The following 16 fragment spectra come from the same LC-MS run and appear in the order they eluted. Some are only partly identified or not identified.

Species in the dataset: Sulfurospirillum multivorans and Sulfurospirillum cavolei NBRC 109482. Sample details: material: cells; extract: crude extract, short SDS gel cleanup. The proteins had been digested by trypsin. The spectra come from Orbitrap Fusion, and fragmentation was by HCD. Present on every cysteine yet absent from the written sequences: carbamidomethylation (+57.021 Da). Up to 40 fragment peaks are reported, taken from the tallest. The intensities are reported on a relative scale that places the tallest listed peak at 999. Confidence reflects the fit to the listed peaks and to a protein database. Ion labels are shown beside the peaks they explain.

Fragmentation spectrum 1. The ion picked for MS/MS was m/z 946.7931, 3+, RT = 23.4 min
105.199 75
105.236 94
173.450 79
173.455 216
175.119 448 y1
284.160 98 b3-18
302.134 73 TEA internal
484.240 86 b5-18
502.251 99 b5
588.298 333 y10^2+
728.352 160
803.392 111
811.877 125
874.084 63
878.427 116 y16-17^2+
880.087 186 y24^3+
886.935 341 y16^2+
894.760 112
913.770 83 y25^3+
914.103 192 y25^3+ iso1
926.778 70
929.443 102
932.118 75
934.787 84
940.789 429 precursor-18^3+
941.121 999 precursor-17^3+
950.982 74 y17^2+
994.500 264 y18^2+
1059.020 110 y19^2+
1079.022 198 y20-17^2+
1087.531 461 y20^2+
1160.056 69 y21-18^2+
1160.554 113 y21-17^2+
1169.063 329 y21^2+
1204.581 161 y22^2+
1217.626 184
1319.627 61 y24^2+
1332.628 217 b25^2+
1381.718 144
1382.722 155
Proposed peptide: VTTEAYGESKPVATNDTEAGRSENRR (confidence 0.90)
Mods: none
Stretches of unproven order: T3-E4, P11-D16, T17-R25

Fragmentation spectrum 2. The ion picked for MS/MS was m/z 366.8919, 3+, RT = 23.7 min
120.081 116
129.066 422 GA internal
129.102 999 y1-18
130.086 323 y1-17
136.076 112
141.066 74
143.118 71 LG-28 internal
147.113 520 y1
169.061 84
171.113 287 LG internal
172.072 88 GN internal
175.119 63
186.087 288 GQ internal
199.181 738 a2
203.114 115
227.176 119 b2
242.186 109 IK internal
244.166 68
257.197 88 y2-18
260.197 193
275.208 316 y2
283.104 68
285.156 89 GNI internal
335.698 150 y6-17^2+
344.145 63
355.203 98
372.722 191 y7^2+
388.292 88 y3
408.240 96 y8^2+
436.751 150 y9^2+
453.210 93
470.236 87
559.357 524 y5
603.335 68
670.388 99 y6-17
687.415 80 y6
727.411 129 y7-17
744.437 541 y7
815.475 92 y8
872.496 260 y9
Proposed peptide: ILGAGQGNIKK (confidence 0.99)
Mods: none
Stretches of unproven order: G7-N8

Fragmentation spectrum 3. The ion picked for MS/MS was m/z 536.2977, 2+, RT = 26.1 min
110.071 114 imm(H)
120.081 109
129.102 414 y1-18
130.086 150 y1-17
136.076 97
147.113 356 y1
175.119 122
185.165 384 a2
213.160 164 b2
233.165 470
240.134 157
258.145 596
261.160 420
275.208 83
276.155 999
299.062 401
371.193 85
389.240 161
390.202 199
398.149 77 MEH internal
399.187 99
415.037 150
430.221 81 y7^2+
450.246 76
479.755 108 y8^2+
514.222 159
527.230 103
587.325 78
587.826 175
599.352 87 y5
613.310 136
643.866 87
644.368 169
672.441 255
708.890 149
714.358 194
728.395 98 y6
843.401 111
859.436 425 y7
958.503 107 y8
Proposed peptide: IVMEHITTK (confidence 0.99)
Mods: none
Stretches of unproven order: H5-T8
Apparently also in the isolation window: NNETYQFR, charge 2, m/z 536.25; its peaks: 175.12 -> y1, 450.25 -> y3, 613.31 -> y4, 714.36 -> y5, 843.40 -> y6

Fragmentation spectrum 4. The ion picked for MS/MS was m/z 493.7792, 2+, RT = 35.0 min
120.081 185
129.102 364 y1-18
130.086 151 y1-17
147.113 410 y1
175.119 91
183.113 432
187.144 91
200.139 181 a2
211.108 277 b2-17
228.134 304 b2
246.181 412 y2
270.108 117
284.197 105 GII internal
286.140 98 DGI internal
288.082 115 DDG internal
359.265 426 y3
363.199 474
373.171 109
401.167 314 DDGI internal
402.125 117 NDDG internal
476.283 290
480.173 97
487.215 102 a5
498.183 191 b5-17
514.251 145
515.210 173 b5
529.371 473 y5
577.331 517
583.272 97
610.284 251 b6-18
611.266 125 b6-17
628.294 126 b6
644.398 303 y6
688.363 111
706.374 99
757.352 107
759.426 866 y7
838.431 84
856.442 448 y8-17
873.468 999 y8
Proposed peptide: LNDDGIIVK (confidence 0.99)
Mods: none
Stretches of unproven order: none
Apparently also in the isolation window: ETKPGDFETLTSR, charge 3, m/z 494.25; its peaks: 175.12 -> y1, 363.20 -> y3, 476.28 -> y4, 577.33 -> y5, 706.37 -> y6

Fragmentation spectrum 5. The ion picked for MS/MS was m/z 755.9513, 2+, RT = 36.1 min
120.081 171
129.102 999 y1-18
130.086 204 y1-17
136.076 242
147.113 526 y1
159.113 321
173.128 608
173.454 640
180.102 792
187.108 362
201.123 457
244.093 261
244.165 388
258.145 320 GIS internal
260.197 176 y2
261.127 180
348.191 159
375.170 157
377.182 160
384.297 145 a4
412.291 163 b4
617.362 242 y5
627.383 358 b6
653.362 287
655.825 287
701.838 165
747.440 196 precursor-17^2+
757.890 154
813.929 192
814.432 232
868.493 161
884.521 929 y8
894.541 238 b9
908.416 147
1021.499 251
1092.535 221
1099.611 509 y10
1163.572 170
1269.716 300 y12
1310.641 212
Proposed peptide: KLGISQPAVTQQIK (confidence 0.90)
Mods: none
Stretches of unproven order: K1-L2, G3-I4, S5-Q6, P7-V9, T10-Q12

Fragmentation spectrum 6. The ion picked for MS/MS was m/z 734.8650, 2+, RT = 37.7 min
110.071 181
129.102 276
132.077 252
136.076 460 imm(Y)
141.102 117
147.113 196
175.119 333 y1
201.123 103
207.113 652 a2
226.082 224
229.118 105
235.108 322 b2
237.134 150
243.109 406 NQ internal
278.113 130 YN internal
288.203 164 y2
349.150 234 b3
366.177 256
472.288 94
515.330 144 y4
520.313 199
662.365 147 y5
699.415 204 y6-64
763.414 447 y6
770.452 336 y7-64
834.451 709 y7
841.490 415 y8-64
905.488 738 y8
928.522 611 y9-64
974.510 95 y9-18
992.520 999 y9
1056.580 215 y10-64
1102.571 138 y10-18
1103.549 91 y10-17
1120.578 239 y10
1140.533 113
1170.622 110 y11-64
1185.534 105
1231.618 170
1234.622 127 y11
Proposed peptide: AYNQSAATM[Oxidation]NLLR (confidence 0.99)
Mods: oxidation on M9
Stretches of unproven order: A1-Y2, N10-L11

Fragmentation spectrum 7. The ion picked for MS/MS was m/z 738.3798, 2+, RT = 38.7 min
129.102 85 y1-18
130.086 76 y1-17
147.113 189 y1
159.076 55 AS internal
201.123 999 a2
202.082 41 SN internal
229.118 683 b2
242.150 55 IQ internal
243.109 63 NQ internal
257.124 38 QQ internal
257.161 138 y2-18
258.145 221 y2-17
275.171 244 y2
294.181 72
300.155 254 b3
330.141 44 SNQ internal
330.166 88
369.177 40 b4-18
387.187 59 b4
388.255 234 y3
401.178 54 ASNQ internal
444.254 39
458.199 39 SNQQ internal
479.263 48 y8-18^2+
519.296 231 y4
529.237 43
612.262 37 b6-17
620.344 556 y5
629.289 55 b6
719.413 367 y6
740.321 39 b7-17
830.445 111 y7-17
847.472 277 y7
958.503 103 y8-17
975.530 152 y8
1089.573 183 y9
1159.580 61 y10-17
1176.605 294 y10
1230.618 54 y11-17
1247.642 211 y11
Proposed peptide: DIASNQQVTMIQK (confidence 0.99)
Mods: none
Stretches of unproven order: D1-I2

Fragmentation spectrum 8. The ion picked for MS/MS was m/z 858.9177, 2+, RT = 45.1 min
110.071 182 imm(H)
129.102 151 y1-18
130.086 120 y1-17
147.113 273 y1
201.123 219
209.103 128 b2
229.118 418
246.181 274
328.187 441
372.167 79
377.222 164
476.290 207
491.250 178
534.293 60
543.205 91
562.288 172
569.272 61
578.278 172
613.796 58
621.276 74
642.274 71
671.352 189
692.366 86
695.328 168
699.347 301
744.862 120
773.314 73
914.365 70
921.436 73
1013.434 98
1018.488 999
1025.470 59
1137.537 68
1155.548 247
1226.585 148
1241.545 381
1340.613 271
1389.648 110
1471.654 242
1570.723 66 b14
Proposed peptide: AHASVEAITHYFNEK (confidence 0.60)

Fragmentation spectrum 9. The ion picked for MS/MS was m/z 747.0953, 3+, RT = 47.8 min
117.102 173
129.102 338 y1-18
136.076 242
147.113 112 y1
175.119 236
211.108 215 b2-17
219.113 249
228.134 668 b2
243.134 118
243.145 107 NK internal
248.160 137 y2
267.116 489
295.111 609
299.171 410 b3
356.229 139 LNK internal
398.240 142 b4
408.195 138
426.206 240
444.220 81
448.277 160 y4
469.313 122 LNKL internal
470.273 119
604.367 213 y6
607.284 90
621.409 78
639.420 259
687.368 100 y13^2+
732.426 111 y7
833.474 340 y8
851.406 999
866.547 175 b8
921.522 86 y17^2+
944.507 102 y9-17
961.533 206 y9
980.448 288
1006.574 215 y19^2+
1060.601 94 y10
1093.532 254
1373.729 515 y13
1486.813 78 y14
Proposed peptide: VQAVLNKLPSEVQTQGVTVTK (confidence 0.99)
Mods: none
Stretches of unproven order: V1-Q2, L5-K7, P9-E11, G16-V17, T18-V19

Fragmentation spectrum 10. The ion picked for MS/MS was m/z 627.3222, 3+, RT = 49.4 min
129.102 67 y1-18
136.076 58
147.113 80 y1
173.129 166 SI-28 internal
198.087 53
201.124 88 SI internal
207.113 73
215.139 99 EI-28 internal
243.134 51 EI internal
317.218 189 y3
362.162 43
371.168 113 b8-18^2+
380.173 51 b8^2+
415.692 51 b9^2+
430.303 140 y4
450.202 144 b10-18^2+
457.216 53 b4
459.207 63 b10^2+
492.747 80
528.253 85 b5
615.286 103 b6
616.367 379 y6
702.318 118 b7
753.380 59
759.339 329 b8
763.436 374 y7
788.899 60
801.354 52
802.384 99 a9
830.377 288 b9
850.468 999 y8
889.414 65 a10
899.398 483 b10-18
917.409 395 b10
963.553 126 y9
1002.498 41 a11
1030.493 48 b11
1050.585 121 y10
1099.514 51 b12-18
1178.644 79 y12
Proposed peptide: NRGEASSGASISFGEIGLK (confidence 0.99)
Mods: none
Stretches of unproven order: N1-E4, G14-E15, G17-L18

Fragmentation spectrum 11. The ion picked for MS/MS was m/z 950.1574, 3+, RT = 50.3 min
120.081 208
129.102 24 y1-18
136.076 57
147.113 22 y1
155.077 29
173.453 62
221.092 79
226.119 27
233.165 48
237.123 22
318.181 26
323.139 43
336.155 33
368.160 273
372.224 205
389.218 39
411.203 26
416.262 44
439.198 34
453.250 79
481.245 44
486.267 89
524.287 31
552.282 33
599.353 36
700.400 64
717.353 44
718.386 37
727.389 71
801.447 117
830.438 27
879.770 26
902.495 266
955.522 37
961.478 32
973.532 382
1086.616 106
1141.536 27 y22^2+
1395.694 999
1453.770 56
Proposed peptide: IVIGAIHASDENAAVSHELSTTSNNIGK (confidence 0.60)

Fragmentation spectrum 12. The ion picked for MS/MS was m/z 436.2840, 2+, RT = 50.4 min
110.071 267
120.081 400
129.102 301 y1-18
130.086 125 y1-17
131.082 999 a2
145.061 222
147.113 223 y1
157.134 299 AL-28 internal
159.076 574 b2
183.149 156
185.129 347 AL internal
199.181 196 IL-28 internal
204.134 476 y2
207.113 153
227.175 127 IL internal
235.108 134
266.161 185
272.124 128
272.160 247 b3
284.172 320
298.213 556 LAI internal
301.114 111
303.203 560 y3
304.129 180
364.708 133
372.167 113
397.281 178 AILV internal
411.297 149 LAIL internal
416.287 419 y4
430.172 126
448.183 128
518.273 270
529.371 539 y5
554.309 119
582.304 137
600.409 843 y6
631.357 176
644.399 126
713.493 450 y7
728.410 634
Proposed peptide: SALAILVGK (confidence 0.99)
Mods: none
Stretches of unproven order: S1-A2

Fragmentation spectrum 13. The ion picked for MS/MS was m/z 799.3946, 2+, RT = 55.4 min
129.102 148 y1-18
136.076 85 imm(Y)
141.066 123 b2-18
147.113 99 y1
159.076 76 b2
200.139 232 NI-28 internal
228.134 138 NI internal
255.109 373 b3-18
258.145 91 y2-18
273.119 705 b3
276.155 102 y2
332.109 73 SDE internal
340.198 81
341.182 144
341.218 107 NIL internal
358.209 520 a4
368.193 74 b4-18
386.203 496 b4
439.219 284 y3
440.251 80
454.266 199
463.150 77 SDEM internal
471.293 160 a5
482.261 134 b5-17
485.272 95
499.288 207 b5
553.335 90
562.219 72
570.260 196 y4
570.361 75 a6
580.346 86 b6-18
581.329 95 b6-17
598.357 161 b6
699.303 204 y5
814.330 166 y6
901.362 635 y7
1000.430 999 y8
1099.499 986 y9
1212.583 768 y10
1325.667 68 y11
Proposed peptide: GTNILVVSDEMYEK (confidence 0.99)
Mods: none
Stretches of unproven order: G1-T2

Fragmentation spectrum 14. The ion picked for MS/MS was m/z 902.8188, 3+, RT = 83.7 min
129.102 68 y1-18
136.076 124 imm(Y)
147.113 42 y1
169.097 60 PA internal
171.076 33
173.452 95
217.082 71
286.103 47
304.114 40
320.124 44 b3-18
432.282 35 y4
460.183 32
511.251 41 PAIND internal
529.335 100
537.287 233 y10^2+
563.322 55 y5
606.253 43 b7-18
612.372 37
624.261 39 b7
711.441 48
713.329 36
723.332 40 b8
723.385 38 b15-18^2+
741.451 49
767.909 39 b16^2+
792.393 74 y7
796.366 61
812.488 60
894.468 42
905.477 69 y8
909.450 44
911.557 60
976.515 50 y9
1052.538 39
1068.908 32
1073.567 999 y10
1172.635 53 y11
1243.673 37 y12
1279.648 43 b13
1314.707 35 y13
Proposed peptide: SSYSAGAVTVDKLLAAVPAINDMATIK (confidence 0.99)
Mods: none
Stretches of unproven order: S1-A7, T9-L13, N21-D22, A24-I26

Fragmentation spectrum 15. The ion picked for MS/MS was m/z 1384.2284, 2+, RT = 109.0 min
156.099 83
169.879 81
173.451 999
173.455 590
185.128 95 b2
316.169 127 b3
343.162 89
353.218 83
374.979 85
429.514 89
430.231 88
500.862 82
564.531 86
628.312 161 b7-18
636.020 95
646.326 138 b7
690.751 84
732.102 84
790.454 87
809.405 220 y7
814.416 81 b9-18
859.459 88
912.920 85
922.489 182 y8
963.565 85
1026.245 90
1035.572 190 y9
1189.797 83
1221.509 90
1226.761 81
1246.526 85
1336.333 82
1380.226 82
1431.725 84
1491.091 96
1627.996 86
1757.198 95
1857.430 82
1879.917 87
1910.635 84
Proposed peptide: IAMVGSSVSPSIFDVLEIIGYEDVVK (confidence 0.60)

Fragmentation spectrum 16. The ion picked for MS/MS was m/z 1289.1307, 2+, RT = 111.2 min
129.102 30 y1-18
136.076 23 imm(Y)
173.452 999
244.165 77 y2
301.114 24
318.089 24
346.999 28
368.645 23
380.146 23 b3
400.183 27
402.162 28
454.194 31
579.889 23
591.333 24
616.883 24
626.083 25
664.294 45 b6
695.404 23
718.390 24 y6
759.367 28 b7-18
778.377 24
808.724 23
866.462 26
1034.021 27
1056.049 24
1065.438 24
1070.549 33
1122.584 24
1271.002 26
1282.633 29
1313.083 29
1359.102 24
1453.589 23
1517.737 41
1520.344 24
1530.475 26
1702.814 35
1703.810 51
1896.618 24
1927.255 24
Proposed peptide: YTDGQVLVWSDMLGFFQAFQPK (confidence 0.60)